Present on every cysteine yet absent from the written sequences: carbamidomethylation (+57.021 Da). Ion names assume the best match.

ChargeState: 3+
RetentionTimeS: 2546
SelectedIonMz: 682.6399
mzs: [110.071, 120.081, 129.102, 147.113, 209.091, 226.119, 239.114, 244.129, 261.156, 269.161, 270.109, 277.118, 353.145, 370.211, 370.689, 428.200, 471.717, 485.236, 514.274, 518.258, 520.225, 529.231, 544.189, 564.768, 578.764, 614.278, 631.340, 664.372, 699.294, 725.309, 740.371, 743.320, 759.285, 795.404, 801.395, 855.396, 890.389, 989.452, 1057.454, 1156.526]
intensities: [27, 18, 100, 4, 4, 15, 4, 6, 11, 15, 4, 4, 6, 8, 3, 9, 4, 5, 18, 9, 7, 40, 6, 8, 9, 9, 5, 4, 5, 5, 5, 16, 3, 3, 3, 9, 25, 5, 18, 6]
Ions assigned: 110.071 is imm. H, 120.081 is imm. F, 226.119 is b3-NH3, 239.114 is internal-TH, 269.161 is y2, 277.118 is internal-FE, 370.211 is y3, 370.689 is b7²⁺, 428.200 is b8²⁺, 471.717 is b9²⁺, 485.236 is y4, 514.274 is b5, 520.225 is b10-H2O²⁺, 529.231 is b10²⁺, 544.189 is internal-PEDSD, 578.764 is b11²⁺, 614.278 is y5, 725.309 is y6-H2O, 740.371 is b7, 743.320 is y6, 855.396 is b8, 890.389 is y7, 989.452 is y8, 1057.454 is b10, 1156.526 is b11
Match: GGKRDPEDSDVFEEDTHL
Est. probability: 99%
Mods: none; Monoisotopic mass: 2044.8974 Da; Mass error: +0.2 ppm; Share of listed intensity explained: 62%; Bond coverage: 11 of 17; Source protein: Podocalyxin-like protein 2 (PODXL2, Q9NZ53); Organism: Homo sapiens

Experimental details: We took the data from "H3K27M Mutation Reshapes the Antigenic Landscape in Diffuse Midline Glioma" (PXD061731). Species sampled: Homo sapiens. There was no protease digestion in this experiment. Mass spectrometer: Orbitrap Exploris 480. Fragmentation method: HCD.